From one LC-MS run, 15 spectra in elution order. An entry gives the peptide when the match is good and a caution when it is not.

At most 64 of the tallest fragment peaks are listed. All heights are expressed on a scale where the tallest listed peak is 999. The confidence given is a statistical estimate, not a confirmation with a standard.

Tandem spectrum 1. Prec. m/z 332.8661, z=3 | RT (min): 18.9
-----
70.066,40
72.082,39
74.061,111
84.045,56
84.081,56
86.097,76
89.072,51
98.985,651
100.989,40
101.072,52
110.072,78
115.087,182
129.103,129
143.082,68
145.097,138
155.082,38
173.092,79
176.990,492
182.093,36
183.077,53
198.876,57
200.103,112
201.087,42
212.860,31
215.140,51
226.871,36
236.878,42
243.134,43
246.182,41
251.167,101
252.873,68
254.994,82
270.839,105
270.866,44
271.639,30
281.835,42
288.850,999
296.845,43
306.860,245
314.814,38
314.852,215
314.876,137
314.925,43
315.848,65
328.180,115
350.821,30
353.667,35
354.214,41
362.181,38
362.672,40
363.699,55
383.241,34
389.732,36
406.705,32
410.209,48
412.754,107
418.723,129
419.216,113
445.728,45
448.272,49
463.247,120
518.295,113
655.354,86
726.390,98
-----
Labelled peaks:
246.182 → y(2) +KV
383.241 → y(3) +H
412.754 → y(7)++
448.272 → y(8)++ +A
173.092 → b(2) +TA
155.082 → b(2)-H2O
74.061 → a(1)
145.097 → a(2)
72.082 → immonium V
84.045 → immonium E-H2O
84.081 → immonium K-NH3
86.097 → immonium L/I
110.072 → immonium H
Sequences that fit: {"TAAEKLHKV": "90%"}

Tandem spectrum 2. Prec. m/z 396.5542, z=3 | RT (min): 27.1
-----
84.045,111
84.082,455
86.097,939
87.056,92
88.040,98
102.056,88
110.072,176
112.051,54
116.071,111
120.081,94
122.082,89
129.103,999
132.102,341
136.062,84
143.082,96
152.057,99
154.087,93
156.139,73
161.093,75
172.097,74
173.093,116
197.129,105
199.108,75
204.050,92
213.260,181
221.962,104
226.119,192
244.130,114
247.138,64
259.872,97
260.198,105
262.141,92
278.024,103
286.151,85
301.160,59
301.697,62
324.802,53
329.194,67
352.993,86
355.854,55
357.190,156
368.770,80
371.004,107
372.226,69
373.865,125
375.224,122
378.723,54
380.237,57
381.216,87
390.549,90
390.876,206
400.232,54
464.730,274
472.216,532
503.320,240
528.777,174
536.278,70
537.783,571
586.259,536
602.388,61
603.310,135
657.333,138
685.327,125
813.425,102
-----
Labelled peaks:
132.102 → y(1) +L
260.198 → y(2) +K
375.224 → y(3) +D
503.320 → y(4) +K
602.388 → y(5) +V
301.697 → y(5)++
286.151 → b(2) +RE
357.190 → b(3) +A
472.216 → b(4) +D
586.259 → b(5) +N
685.327 → b(6) +V
813.425 → b(7) +K
464.730 → b(8)++ +D
528.777 → b(9)++ +K
329.194 → a(3)
657.333 → a(6)
390.549 → parent-H2O+++
390.876 → parent-NH3+++
244.130 → int KD
372.226 → int KDK
84.045 → immonium E-H2O
84.082 → immonium K-NH3
86.097 → immonium L/I
87.056 → immonium N
88.040 → immonium D
102.056 → immonium E
Sequences that fit: {"READNVKDKL": "90%"}

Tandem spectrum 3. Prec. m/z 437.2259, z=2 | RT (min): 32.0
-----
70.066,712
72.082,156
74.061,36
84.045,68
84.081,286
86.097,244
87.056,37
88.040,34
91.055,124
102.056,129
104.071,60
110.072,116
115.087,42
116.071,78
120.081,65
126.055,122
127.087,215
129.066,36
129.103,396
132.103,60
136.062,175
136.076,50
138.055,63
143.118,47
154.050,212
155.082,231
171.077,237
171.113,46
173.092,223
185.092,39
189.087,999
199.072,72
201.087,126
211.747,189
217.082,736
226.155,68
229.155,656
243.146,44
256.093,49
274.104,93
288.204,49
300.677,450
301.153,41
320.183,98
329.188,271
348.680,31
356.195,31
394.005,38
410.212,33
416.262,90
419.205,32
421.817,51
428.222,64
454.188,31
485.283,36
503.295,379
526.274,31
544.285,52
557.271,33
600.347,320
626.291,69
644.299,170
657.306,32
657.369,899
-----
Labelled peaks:
132.103 → y(1) +L
288.204 → y(2) +R
416.262 → y(3) +Q
503.295 → y(4) +S
600.347 → y(5) +P
300.677 → y(5)++
657.369 → y(6) +G
329.188 → y(6)++
217.082 → b(2) +SE
274.104 → b(3) +G
485.283 → y(4)-H2O
243.146 → y(4)-H2O++
320.183 → y(6)-H2O++
199.072 → b(2)-H2O
256.093 → b(3)-H2O
189.087 → a(2)
428.222 → parent-H2O++
127.087 → int GP-CO
155.082 → int GP
185.092 → int PS
70.066 → immonium P
84.045 → immonium E-H2O
86.097 → immonium L/I
102.056 → immonium E
Sequences that fit: {"SEGPSQRL": "99%"}

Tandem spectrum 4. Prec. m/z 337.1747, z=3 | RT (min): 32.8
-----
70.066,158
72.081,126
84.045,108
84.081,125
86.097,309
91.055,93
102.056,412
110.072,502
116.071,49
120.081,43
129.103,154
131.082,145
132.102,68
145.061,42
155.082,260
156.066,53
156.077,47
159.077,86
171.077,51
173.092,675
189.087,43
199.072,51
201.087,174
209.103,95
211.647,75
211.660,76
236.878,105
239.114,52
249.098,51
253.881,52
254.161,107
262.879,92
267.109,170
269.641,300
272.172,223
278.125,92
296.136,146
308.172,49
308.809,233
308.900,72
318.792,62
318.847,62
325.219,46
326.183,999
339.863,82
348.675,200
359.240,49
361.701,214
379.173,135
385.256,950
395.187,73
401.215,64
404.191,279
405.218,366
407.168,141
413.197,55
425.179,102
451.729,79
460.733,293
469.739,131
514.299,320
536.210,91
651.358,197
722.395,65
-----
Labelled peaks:
132.102 → y(1) +L
385.256 → y(3) +PR
514.299 → y(4) +E
651.358 → y(5) +H
326.183 → y(5)++
722.395 → y(6) +A
361.701 → y(6)++
405.218 → y(7)++ +S
469.739 → y(8)++ +E
201.087 → b(2) +AE
460.733 → y(8)-H2O++
173.092 → a(2)
131.082 → int SA-CO
159.077 → int SA
209.103 → int AH
239.114 → int HE-CO
249.098 → int HE-H2O
254.161 → int PR
267.109 → int HE
278.125 → int SAH-H2O
296.136 → int SAH
425.179 → int ESAH
70.066 → immonium P
84.045 → immonium E-H2O
86.097 → immonium L/I
102.056 → immonium E
110.072 → immonium H
Sequences that fit: {"AESAHEPRL": "99%"}

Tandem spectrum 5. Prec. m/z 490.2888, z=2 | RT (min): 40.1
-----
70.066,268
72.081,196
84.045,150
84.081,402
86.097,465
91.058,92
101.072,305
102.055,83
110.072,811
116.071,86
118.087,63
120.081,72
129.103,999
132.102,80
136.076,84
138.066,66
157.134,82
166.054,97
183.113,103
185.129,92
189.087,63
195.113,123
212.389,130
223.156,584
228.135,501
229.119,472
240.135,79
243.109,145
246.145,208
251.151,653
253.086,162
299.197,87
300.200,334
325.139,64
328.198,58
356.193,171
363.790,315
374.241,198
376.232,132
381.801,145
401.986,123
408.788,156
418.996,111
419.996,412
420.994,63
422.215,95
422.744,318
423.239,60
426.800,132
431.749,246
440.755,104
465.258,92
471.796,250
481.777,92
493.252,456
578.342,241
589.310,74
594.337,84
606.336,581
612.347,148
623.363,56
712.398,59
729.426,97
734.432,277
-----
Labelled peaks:
118.087 → y(1) +V
246.145 → y(2) +Q
374.241 → y(3) +K
729.426 → y(7)
251.151 → b(2) +HL
422.215 → b(4) +GN
493.252 → b(5) +A
606.336 → b(6) +I
734.432 → b(7) +K
431.749 → b(8)++ +Q
228.135 → y(2)-H2O
229.119 → y(2)-NH3
712.398 → y(7)-NH3
589.310 → b(6)-NH3
422.744 → b(8)-H2O++
423.239 → b(8)-NH3++
223.156 → a(2)
465.258 → a(5)
578.342 → a(6)
481.777 → parent-NH3++
157.134 → int AI-CO
185.129 → int AI
243.109 → int GNA
356.193 → int LGNA
72.081 → immonium V
84.045 → immonium Q-NH3
84.081 → immonium K-NH3
86.097 → immonium L/I
101.072 → immonium Q
110.072 → immonium H
Sequences that fit: {"HLGNAIKQV": "99%"}

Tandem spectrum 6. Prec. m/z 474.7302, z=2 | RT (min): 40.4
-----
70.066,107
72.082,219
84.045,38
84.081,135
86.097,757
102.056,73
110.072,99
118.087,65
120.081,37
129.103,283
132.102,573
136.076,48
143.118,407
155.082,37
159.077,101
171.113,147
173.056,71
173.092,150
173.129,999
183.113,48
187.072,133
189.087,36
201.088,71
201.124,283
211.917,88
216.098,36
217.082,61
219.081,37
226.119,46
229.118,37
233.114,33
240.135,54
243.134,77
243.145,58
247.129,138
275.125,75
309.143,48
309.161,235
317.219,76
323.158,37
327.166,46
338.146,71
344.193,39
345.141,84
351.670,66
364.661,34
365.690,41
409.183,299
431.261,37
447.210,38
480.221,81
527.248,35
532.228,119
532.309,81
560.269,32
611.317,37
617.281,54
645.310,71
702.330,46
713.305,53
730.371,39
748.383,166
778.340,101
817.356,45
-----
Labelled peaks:
132.102 → y(1) +L
247.129 → y(2) +D
611.317 → y(6)
201.088 → b(2) +AE
338.146 → b(3) +H
532.228 → b(5) +HG
645.310 → b(6) +I
323.158 → b(6)++
702.330 → b(7) +G
351.670 → b(7)++
817.356 → b(8) +D
409.183 → b(8)++
229.118 → y(2)-H2O
730.371 → y(7)-H2O
365.690 → y(7)-H2O++
173.092 → a(2)
84.045 → immonium E-H2O
86.097 → immonium L/I
102.056 → immonium E
110.072 → immonium H
Sequences that fit: {"AEHHGIGDL": "99%"}

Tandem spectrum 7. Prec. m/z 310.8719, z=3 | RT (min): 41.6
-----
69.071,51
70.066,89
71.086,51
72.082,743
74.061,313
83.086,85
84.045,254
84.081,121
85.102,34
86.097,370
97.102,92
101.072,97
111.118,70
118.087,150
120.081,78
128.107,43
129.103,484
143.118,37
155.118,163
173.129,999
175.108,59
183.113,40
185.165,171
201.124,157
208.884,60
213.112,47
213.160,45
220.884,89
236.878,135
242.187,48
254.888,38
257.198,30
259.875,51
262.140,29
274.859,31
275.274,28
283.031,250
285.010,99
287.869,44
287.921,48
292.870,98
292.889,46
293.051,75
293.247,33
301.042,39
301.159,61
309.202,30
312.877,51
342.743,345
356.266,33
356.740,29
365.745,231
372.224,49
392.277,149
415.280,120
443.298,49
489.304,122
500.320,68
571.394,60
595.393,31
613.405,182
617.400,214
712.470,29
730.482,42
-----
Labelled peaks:
118.087 → y(1) +V
175.108 → y(2) +G
262.140 → y(3) +S
489.304 → y(5) +KV
617.400 → y(6) +K
309.202 → y(6)++
730.482 → y(7) +L
365.745 → y(7)++
415.280 → y(8)++ +V
201.124 → b(2) +TV
712.470 → y(7)-H2O
356.740 → y(7)-H2O++
183.113 → b(2)-H2O
74.061 → a(1)
173.129 → a(2)
185.165 → int VL-CO
213.160 → int VL
242.187 → int LK
257.198 → int KK
356.266 → int KKV
372.224 → int KVSG
443.298 → int KKVS
72.082 → immonium V
84.081 → immonium K-NH3
86.097 → immonium L/I
Sequences that fit: {"TVLKKVSGV": "99%"}

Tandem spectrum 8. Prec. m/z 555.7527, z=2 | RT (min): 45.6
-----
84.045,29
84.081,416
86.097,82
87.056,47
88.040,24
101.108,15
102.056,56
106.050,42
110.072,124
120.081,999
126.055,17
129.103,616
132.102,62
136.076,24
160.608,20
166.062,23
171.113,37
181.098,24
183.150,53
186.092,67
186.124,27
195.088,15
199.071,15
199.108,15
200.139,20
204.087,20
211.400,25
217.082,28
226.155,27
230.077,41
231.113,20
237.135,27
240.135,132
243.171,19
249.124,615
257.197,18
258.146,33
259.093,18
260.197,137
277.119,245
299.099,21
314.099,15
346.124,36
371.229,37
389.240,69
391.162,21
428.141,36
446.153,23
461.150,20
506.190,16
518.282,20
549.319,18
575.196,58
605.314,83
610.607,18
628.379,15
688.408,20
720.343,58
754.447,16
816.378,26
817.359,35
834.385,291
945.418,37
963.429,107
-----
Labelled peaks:
132.102 → y(1) +L
260.197 → y(2) +K
389.240 → y(3) +E
518.282 → y(4) +E
605.314 → y(5) +S
720.343 → y(6) +D
834.385 → y(7) +N
963.429 → y(8) +E
277.119 → b(2) +FE
391.162 → b(3) +N
506.190 → b(4) +D
243.171 → y(2)-NH3
371.229 → y(3)-H2O
816.378 → y(7)-H2O
817.359 → y(7)-NH3
945.418 → y(8)-H2O
249.124 → a(2)
199.071 → int SE-H2O
217.082 → int SE
230.077 → int ND
240.135 → int EK-H2O
258.146 → int EK
259.093 → int EE
346.124 → int SEE
446.153 → int ENDS
461.150 → int DSEE
84.045 → immonium E-H2O
84.081 → immonium K-NH3
86.097 → immonium L/I
87.056 → immonium N
88.040 → immonium D
101.108 → immonium K
102.056 → immonium E
120.081 → immonium F
Sequences that fit: {"FENDSEEKL": "99%"}

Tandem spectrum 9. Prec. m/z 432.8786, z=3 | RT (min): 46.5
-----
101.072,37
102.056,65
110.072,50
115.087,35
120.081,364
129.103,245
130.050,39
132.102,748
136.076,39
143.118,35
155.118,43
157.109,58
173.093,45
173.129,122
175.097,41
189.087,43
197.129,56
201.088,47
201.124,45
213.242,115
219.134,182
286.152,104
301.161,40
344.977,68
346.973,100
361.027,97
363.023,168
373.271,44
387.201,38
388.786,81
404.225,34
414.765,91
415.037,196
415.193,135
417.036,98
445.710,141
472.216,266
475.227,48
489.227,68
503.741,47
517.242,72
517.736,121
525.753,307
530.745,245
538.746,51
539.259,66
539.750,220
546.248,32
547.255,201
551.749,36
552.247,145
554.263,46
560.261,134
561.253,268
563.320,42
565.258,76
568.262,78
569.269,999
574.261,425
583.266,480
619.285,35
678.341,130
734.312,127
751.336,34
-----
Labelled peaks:
132.102 → y(1) +L
219.134 → y(2) +S
563.320 → y(5) +RST
678.341 → y(6) +D
286.152 → b(2) +RE
415.193 → b(3) +E
472.216 → b(4) +G
619.285 → b(5) +F
734.312 → b(6) +D
445.710 → b(7)++ +R
489.227 → b(8)++ +S
539.750 → b(9)++ +T
583.266 → b(10)++ +S
201.124 → y(2)-H2O
530.745 → b(9)-H2O++
574.261 → b(10)-H2O++
387.201 → a(3)
189.087 → int ST
102.056 → immonium E
120.081 → immonium F
Sequences that fit: {"REEGFDRSTSL": "99%"}

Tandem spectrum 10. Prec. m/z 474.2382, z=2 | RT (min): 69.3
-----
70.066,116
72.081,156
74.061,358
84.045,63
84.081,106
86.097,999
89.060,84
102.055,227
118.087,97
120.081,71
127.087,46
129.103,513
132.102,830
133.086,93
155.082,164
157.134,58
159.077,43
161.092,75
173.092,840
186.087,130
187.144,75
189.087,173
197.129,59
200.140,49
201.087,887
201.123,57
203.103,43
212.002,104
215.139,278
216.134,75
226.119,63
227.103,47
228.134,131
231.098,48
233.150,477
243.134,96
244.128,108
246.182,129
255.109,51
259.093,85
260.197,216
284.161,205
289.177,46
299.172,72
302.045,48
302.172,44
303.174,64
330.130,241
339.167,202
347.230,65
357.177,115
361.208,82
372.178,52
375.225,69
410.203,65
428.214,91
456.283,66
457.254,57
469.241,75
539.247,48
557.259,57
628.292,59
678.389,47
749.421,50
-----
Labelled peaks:
132.102 → y(1) +L
233.150 → y(2) +T
201.087 → b(2) +AE
330.130 → b(3) +E
557.259 → b(5) +LN
628.292 → b(6) +A
215.139 → y(2)-H2O
302.172 → y(3)-H2O
539.247 → b(5)-H2O
173.092 → a(2)
159.077 → int AS
161.092 → int ST-CO
186.087 → int NA
189.087 → int ST
200.140 → int LN-CO
228.134 → int LN
231.098 → int EE-CO
243.134 → int EL
259.093 → int EE
299.172 → int LNA
339.167 → int ELN-H2O
357.177 → int ELN
372.178 → int EEL
428.214 → int ELNA
74.061 → immonium T
84.045 → immonium E-H2O
86.097 → immonium L/I
102.055 → immonium E
Sequences that fit: {"AEELNASTL": "99%"}

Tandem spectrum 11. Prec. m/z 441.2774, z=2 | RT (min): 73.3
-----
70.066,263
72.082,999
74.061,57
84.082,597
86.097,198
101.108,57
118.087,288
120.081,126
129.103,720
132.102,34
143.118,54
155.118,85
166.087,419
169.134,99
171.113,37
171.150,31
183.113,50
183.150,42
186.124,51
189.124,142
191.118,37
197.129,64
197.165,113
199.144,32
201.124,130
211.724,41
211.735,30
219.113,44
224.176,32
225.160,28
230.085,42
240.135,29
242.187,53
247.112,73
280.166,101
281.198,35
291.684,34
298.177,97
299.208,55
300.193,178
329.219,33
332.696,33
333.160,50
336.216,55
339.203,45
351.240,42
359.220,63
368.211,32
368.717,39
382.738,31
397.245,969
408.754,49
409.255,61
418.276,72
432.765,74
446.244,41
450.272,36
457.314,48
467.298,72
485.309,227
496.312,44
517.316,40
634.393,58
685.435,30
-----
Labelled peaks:
132.102 → y(1) +L
300.193 → y(3) +PA
397.245 → y(4) +P
485.309 → b(4)
291.684 → b(5)++ +P
368.717 → y(7)-NH3++
240.135 → b(2)-H2O
339.203 → b(3)-H2O
467.298 → b(4)-H2O
101.108 → a(1)
329.219 → a(3)
457.314 → a(4)
432.765 → parent-NH3++
70.066 → immonium P
72.082 → immonium V
84.082 → immonium K-NH3
86.097 → immonium L/I
Sequences that fit: {"KEVKPPAL": "75%", "something else": "25%"}

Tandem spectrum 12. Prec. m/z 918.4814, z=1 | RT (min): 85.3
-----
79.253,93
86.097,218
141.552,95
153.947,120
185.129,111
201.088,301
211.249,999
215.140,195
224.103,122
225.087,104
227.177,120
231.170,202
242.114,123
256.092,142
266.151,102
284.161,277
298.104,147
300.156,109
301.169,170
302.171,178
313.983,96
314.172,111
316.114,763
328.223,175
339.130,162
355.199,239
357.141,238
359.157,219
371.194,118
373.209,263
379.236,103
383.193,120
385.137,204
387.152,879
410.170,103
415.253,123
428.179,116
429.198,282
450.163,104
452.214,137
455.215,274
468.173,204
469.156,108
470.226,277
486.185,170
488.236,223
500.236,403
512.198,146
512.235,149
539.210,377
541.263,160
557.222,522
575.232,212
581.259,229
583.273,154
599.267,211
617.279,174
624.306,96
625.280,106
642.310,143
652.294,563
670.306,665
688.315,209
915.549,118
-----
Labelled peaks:
231.170 → y(2) +IV
201.088 → b(2) +AE
316.114 → b(3) +D
387.152 → b(4) +A
575.232 → b(6) +ST
688.315 → b(7) +L
557.222 → b(6)-H2O
670.306 → b(7)-H2O
359.157 → a(4)
284.161 → int STL-H2O
302.171 → int STL
328.223 → int TLI
373.209 → int ASTL
415.253 → int STLI
86.097 → immonium L/I
Sequences that fit: {"AEDASTLIV": "99%"}

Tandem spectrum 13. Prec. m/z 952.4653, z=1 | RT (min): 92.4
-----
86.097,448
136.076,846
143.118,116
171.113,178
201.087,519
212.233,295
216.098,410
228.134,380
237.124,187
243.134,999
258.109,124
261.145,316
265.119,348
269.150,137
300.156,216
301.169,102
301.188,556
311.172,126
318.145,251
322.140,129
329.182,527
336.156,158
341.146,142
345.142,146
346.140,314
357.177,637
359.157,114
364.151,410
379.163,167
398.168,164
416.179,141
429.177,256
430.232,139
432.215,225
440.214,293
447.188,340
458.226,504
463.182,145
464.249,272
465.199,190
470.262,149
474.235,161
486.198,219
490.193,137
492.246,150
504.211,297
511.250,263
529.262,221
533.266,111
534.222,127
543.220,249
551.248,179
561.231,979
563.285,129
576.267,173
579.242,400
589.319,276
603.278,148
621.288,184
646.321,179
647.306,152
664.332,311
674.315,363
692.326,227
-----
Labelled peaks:
261.145 → y(2) +EL
589.319 → y(6)
201.087 → b(2) +EA
364.151 → b(3) +Y
465.199 → b(4) +T
579.242 → b(6) +GG
692.326 → b(7) +L
243.134 → y(2)-H2O
470.262 → y(5)-H2O
447.188 → b(4)-H2O
504.211 → b(5)-H2O
561.231 → b(6)-H2O
674.315 → b(7)-H2O
336.156 → a(3)
551.248 → a(6)
664.332 → a(7)
216.098 → int TGG
228.134 → int GGL
300.156 → int GLE
322.140 → int YTG
329.182 → int TGGL
357.177 → int GGLE
379.163 → int YTGG
86.097 → immonium L/I
136.076 → immonium Y
Sequences that fit: {"EAYTGGLEL": "99%"}

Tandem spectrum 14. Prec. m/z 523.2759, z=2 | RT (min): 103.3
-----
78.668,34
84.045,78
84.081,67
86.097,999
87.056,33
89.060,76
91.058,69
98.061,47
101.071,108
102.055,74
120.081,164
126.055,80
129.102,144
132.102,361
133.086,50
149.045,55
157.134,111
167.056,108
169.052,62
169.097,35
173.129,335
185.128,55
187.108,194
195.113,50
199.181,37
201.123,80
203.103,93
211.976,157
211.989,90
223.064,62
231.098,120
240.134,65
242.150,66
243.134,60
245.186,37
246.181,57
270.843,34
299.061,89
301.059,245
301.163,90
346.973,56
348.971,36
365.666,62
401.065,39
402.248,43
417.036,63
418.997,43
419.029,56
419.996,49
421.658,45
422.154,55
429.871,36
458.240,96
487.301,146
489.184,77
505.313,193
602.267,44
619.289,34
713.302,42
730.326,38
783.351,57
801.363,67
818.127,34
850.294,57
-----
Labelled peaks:
132.102 → y(1) +L
245.186 → y(2) +I
231.098 → b(2) +TE
489.184 → b(4) +EE
602.267 → b(5) +L
730.326 → b(6) +Q
801.363 → b(7) +A
713.302 → b(6)-NH3
783.351 → b(7)-H2O
203.103 → a(2)
84.045 → immonium E-H2O
86.097 → immonium L/I
101.071 → immonium Q
102.055 → immonium E
Sequences that fit: {"TEEELQAIL": "99%"}

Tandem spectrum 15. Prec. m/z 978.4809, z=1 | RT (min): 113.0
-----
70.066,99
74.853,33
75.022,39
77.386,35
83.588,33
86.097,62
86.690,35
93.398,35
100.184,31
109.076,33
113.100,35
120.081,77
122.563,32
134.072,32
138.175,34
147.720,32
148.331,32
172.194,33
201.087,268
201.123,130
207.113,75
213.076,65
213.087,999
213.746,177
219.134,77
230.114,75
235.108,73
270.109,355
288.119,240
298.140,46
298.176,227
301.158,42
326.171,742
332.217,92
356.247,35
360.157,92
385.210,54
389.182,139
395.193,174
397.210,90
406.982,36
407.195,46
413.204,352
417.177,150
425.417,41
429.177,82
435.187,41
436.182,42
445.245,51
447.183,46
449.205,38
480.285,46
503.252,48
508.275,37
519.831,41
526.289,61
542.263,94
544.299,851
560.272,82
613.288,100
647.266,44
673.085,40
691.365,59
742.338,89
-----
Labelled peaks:
219.134 → y(2) +SL
332.217 → y(3) +I
544.299 → y(5) +PD
691.365 → y(6) +F
201.087 → b(2) +AE
288.119 → b(3) +S
435.187 → b(4) +F
647.266 → b(6) +PD
201.123 → y(2)-H2O
526.289 → y(5)-H2O
417.177 → b(4)-H2O
742.338 → b(7)-H2O
407.195 → a(4)
326.171 → int PDI
360.157 → int FPD
413.204 → int PDIS
70.066 → immonium P
86.097 → immonium L/I
120.081 → immonium F
Sequences that fit: {"AESFPDISL": "99%"}

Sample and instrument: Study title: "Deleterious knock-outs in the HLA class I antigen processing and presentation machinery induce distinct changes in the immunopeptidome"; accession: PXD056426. The sample analysed here came from Homo sapiens. Conditions of this sample: strain: HAP1; material: cultured cells; extract: HLA class I immunopeptides (W6/32 immunoprecipitation). Protease: none. The instrument was Q Exactive HF, and the fragmentation method was HCD.